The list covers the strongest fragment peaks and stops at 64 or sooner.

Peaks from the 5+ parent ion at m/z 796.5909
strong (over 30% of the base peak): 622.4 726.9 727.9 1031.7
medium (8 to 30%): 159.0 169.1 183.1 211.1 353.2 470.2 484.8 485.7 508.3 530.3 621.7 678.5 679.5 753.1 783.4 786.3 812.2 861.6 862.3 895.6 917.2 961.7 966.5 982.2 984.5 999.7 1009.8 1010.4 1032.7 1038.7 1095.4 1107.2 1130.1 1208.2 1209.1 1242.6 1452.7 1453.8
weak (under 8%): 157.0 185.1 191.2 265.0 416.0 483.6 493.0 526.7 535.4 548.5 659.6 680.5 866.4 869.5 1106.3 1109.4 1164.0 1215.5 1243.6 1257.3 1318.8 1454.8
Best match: AFLSHGGLNSIFETMYHGVPVVGIPLFGDHYDTMTR
Est. probability: 0.90
Other contenders: -
Theoretical neutral mass: 3977.9233 Da
Backbone bonds with an ion: 13 of 35
Protein match: 2-hydroxyacylsphingosine 1-beta-galactosyltransferase (Ugt8, Q64676)
Taxon: Mus musculus
Neutral mass: 3977.918 Da
Order taken from the database: A1-L8, N9-S10, F12-Y16, H17-G18, P20-V21, G23-I24, P25-L26, G28-H30, Y31-D32, T33-R36
Annotated peaks: 157.0 [y1-18], 191.2 [a2], 493.0 [b10^2], 508.3 [y4], 548.5 [y9^2], 621.7 [y10^2], 678.5 [y11^2 or b13-18^2], 726.9 [y12^2], 783.4 [b8], 786.3 [y6], 812.2 [y14^2], 861.6 [y15^2], 961.7 [y25^3], 966.5 [b10-18], 982.2 [b18^2], 984.5 [b10], 1031.7 [b19^2], 1095.4 [y9], 1106.3 [y20^2], 1242.6 [y10], 1243.6 [y10 iso1], 1452.7 [y12], 1453.8 [y12 iso1]

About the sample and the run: The specimen is from Mus musculus. Sample details: strain: Swiss; material: brain synaptic membrane fraction; time: postnatal day 15. The digestion used trypsin. Precursors were fragmented using HCD; instrument: Orbitrap Fusion. Fragment m/z values are accurate only to about 0.5.